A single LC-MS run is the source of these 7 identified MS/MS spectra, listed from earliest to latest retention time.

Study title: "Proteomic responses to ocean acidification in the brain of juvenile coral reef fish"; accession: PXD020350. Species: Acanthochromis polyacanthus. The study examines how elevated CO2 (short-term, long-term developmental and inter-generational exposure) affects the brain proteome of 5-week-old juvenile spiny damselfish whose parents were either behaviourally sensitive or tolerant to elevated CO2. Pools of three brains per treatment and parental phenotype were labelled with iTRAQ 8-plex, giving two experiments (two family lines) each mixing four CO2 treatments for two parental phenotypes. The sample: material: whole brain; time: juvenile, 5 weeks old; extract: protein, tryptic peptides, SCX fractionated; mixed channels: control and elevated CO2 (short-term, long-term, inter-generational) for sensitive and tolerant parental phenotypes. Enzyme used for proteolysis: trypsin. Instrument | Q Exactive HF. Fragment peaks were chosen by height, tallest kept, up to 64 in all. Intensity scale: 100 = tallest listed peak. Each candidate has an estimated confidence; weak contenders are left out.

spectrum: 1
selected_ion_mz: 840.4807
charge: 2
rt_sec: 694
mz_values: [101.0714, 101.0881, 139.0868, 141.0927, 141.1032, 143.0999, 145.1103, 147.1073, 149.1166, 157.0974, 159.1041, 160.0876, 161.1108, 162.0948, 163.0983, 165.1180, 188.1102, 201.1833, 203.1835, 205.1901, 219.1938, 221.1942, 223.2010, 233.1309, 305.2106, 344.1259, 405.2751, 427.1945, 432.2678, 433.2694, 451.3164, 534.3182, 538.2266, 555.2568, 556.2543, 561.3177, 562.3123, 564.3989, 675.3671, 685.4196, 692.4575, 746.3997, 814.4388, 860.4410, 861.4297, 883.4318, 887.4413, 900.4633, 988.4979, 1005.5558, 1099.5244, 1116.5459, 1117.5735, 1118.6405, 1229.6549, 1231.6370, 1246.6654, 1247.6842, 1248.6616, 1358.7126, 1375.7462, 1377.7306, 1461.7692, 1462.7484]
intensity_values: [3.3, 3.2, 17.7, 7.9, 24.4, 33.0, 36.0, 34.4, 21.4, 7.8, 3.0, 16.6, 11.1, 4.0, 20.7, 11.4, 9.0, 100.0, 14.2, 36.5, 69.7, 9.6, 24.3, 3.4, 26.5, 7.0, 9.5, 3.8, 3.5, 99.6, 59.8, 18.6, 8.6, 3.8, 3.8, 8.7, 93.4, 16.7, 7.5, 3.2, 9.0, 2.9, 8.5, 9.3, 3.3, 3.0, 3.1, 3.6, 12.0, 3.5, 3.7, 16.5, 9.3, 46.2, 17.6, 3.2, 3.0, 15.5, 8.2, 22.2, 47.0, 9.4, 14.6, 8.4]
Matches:
* [+304.2054]-QEPSNQQLK[+304.2054]	0.99
PTMs: an iTRAQ 8-plex tag on the N-terminus and an iTRAQ 8-plex tag on K9
Elemental formula: C58[13C]14H122N20[15N]2O23
Calculated mass: 1678.9464 Da
Mass error: +0.3 ppm
Bond coverage: 7 of 8
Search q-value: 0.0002
Measured neutral mass: 1678.947 Da
Residues the ladder does not order: P3-S4
Matched peaks: {"b1": 433.2694, "b2": 562.3123, "y1": 451.3164, "y7": 1118.6405, "cleaved tag": 305.2106, "a2": 534.3182, "y2": 564.3989, "b7": 1116.5459, "y8": 1247.6842, "b6": 988.4979, "a1": 405.2751, "b5": 860.4410, "y3": 692.4575, "internal PSNQ": 427.1945, "b7-NH3": 1099.5244, "imm Q": 101.0714, "b4": 746.3997}

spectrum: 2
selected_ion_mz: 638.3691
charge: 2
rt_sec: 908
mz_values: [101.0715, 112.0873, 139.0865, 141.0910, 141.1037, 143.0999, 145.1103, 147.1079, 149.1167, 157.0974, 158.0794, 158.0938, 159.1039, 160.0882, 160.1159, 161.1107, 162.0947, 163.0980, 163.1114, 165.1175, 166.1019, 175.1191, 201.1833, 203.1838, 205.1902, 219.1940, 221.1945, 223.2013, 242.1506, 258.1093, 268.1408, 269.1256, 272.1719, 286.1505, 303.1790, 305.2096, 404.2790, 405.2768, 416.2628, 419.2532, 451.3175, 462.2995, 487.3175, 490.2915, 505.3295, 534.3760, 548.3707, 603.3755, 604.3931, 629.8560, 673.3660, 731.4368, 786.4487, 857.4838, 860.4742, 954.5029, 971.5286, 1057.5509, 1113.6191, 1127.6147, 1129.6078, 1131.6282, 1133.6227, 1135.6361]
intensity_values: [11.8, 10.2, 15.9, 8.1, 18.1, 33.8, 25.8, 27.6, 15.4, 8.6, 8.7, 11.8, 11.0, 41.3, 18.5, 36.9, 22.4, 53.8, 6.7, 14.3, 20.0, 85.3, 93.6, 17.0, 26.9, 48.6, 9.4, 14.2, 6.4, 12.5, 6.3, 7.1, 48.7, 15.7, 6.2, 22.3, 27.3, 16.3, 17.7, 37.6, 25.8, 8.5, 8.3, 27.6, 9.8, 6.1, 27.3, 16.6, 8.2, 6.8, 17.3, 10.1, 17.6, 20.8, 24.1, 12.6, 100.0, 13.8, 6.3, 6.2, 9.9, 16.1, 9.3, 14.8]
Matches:
* [+304.2054]-NAIQEIQR	0.99
PTMs: an iTRAQ 8-plex tag on the N-terminus
Elemental formula: C47[13C]7H94N17[15N]O17
Calculated mass: 1274.7250 Da
Mass error: -1.0 ppm
Bond coverage: 7 of 7
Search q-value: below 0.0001
Measured neutral mass: 1274.724 Da
Residues the ladder does not order: none
Matched peaks: {"y1": 175.1191, "b1": 419.2532, "b2": 490.2915, "b5": 860.4742, "y7": 857.4838, "y3": 416.2628, "y6": 786.4487, "y5": 673.3660, "b3": 603.3755, "y2-NH3": 286.1505, "y1-NH3": 158.0938, "imm Q": 101.0715, "imm R-NH3": 112.0873, "b4": 731.4368, "a2": 462.2995, "p-NH3++": 629.8560, "y2": 303.1790}

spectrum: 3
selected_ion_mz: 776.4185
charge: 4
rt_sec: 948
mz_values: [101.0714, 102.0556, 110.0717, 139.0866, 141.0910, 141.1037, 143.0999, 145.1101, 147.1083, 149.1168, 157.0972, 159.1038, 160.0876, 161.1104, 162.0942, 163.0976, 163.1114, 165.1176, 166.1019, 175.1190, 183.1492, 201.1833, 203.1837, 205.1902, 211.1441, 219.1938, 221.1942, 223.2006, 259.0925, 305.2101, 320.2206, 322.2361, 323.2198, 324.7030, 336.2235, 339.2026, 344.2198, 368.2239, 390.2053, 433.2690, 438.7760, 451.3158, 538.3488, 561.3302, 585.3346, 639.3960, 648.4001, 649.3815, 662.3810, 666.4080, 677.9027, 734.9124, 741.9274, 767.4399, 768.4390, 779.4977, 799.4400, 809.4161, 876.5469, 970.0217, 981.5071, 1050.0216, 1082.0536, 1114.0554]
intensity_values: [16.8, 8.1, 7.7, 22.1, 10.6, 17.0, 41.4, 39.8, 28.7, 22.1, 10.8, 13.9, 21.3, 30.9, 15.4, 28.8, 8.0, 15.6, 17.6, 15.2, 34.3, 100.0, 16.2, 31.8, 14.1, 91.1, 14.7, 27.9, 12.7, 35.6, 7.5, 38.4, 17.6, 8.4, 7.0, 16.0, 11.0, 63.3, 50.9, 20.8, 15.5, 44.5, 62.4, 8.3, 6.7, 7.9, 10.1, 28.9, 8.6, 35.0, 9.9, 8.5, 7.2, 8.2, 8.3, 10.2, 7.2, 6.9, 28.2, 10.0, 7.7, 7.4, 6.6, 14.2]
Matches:
* [+304.2054]-QQTM[+15.9949]LK[+304.2054]QDNEEEQPLQSK[+304.2054]	0.99
PTMs: an iTRAQ 8-plex tag on the N-terminus, oxidation on M4, an iTRAQ 8-plex tag on K6 and an iTRAQ 8-plex tag on K18
Elemental formula: C110[13C]21H220N35[15N]3O45S
Calculated mass: 3101.6431 Da
Mass error: +0.6 ppm
Bond coverage: 13 of 17
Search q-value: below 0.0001
Measured neutral mass: 3101.645 Da
Residues the ladder does not order: L5-K6, N9-E12
Matched peaks: {"y2": 538.3488, "y1": 451.3158, "cleaved tag": 305.2101, "y3": 666.4080, "y3-NH3": 649.3815, "y5": 876.5469, "b1": 433.2690, "imm Q": 101.0714, "internal QPL": 339.2026, "y5++": 438.7760, "b13++": 1114.0554, "y4": 779.4977, "y3-H2O": 648.4001, "b6++": 677.9027, "b3": 662.3810, "y3-H2O++": 324.7030, "b2": 561.3302, "imm E": 102.0556, "b12++": 1050.0216, "b7++": 741.9274, "b8++": 799.4400, "b4": 809.4161}

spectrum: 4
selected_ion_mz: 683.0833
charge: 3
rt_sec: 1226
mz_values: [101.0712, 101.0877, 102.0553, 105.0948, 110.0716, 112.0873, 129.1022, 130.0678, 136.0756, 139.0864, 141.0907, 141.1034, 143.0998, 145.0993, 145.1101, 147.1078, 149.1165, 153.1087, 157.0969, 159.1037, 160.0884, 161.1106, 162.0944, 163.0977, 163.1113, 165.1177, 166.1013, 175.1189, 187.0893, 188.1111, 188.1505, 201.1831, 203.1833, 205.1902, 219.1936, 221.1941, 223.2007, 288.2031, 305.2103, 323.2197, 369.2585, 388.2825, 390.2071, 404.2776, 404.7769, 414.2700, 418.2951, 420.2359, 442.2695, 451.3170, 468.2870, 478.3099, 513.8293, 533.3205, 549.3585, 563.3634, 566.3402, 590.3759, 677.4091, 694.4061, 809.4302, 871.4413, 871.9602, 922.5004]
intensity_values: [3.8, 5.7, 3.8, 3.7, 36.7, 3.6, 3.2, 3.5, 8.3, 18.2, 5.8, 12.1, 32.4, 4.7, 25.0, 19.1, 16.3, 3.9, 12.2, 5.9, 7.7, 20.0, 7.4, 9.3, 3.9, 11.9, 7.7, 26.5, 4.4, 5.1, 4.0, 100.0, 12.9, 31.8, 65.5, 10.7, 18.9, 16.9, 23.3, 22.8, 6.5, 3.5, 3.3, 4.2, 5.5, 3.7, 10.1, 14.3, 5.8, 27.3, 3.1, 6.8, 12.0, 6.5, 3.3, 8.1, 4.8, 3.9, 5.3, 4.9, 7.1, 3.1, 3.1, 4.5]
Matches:
* [+304.2054]-K[+304.2054]AFAVIDQDK[+304.2054]	0.90
PTMs: an iTRAQ 8-plex tag on the N-terminus, an iTRAQ 8-plex tag on K1 and an iTRAQ 8-plex tag on K10
Elemental formula: C72[13C]21H155N22[15N]3O25
Calculated mass: 2046.2242 Da
Mass error: +1.9 ppm
Bond coverage: 9 of 9
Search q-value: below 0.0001
Measured neutral mass: 2046.228 Da
Residues the ladder does not order: none
Matched peaks: {"y1": 451.3170, "cleaved tag": 305.2103, "b4++": 513.8293, "b5++": 563.3634, "y4": 809.4302, "b3++": 478.3099, "b1++": 369.2585, "b2++": 404.7769, "b7++": 677.4091, "y3": 694.4061, "y2": 566.3402, "y5": 922.5004, "imm Q": 101.0712}

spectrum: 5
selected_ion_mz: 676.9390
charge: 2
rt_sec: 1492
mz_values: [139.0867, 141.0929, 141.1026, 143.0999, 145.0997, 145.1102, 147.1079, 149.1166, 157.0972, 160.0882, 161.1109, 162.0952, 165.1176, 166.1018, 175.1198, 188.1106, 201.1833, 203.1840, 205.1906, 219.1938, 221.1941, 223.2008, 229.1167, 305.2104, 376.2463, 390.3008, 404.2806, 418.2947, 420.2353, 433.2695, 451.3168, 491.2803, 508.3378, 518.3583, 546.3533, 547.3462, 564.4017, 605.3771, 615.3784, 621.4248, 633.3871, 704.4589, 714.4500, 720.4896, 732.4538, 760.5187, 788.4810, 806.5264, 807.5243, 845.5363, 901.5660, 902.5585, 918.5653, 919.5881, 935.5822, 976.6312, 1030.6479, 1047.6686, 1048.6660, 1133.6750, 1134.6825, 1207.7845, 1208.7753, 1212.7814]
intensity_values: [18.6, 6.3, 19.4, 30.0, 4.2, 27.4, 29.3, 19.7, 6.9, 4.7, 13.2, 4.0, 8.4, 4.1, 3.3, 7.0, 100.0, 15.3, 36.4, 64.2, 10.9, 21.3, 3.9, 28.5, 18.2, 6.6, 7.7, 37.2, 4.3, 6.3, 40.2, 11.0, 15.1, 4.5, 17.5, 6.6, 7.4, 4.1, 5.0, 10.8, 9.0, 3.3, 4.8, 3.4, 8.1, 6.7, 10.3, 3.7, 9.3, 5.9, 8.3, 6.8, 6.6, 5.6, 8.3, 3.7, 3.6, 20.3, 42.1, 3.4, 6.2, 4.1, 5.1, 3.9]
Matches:
* [+304.2054]-LQSVLGK[+304.2054]	0.99
PTMs: an iTRAQ 8-plex tag on the N-terminus and an iTRAQ 8-plex tag on K7
Elemental formula: C47[13C]14H109N15[15N]2O16
Calculated mass: 1351.8649 Da
Mass error: -1.0 ppm
Bond coverage: 6 of 6
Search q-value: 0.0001
Measured neutral mass: 1351.863 Da
Residues the ladder does not order: none
Matched peaks: {"y1": 451.3168, "b1": 418.2947, "cleaved tag": 305.2104, "b2": 546.3533, "y2": 508.3378, "y3": 621.4248, "y5": 807.5243, "b3": 633.3871, "y6": 935.5822, "b4": 732.4538, "b6": 902.5585, "a1": 390.3008, "b5": 845.5363, "b3-H2O": 615.3784, "b4-H2O": 714.4500, "a2": 518.3583, "y4": 720.4896, "a4": 704.4589}

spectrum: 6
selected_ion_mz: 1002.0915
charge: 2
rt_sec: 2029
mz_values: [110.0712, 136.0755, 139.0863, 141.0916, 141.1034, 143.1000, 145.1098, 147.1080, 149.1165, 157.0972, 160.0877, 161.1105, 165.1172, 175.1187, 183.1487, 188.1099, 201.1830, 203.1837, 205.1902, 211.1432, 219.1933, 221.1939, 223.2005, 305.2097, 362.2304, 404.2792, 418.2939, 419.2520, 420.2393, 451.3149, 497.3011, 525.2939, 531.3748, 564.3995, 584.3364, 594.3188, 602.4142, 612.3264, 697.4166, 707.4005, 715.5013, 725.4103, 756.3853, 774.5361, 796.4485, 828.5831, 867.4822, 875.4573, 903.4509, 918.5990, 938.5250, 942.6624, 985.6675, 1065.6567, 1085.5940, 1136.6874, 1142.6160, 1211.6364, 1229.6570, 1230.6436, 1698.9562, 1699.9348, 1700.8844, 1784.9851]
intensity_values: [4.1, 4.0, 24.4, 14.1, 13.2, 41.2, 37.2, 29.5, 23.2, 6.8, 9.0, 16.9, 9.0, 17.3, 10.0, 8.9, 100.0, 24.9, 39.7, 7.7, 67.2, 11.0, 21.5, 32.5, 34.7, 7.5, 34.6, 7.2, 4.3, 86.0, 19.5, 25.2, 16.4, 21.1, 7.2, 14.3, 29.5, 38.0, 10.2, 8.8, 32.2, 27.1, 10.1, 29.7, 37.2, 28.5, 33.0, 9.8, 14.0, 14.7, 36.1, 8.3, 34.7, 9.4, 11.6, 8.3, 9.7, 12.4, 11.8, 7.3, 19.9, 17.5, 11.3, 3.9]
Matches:
* [+304.2054]-GYSIAAAFGSPIIK[+304.2054]	0.99
PTMs: an iTRAQ 8-plex tag on the N-terminus and an iTRAQ 8-plex tag on K14
Elemental formula: C80[13C]14H151N21[15N]2O24
Calculated mass: 2002.1713 Da
Mass error: -1.4 ppm
Bond coverage: 12 of 13
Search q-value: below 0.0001
Measured neutral mass: 2002.168 Da
Residues the ladder does not order: P11-I12
Matched peaks: {"y1": 451.3149, "b3": 612.3264, "b5": 796.4485, "b7": 938.5250, "b1": 362.2304, "b6": 867.4822, "cleaved tag": 305.2097, "y4": 774.5361, "b4": 725.4103, "b2": 525.2939, "y2": 564.3995, "a2": 497.3011, "y6": 918.5990, "b3-H2O": 594.3188, "b10-H2O": 1211.6364, "b10": 1229.6570, "b8": 1085.5940, "a4": 697.4166, "b9": 1142.6160, "y7": 1065.6567, "b4-H2O": 707.4005, "y8": 1136.6874, "a3": 584.3364, "imm Y": 136.0755}

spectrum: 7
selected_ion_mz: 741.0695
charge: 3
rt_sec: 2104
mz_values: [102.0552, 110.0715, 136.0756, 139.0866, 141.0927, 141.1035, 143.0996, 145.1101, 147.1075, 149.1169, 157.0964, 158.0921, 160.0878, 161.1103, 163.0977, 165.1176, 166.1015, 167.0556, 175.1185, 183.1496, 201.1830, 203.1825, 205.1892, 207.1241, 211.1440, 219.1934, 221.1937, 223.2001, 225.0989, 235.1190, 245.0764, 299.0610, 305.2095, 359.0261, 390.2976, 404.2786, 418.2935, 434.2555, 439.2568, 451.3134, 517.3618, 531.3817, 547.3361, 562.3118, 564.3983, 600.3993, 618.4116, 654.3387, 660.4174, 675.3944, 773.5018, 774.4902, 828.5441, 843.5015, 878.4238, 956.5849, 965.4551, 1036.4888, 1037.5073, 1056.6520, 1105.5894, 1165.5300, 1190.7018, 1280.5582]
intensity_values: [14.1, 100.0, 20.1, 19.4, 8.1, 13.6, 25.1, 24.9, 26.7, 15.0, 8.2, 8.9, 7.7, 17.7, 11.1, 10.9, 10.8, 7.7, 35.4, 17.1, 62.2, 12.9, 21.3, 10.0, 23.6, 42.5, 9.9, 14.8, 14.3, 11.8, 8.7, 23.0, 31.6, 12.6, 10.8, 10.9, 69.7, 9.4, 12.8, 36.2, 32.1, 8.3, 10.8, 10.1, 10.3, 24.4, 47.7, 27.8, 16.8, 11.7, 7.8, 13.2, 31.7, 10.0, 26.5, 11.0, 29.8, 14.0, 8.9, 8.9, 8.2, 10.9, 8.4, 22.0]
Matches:
* [+304.2054]-IVTPLIDEASHSGFAGFR	0.99
PTMs: an iTRAQ 8-plex tag on the N-terminus
Elemental formula: C94[13C]7H157N26[15N]O29
Calculated mass: 2220.1846 Da
Mass error: +0.9 ppm
Bond coverage: 11 of 17
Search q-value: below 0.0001
Measured neutral mass: 2220.187 Da
Residues the ladder does not order: P4-L5, H11-S12, G13-F17
Matched peaks: {"imm H": 110.0715, "b1": 418.2935, "b3": 618.4116, "y1": 175.1185, "b2": 517.3618, "b5": 828.5441, "cleaved tag": 305.2095, "y9": 965.4551, "y6": 654.3387, "y8": 878.4238, "b3-H2O": 600.3993, "y12": 1280.5582, "imm E": 102.0552, "y10": 1036.4888, "y11": 1165.5300, "a1": 390.2976, "y1-NH3": 158.0921, "b7": 1056.6520}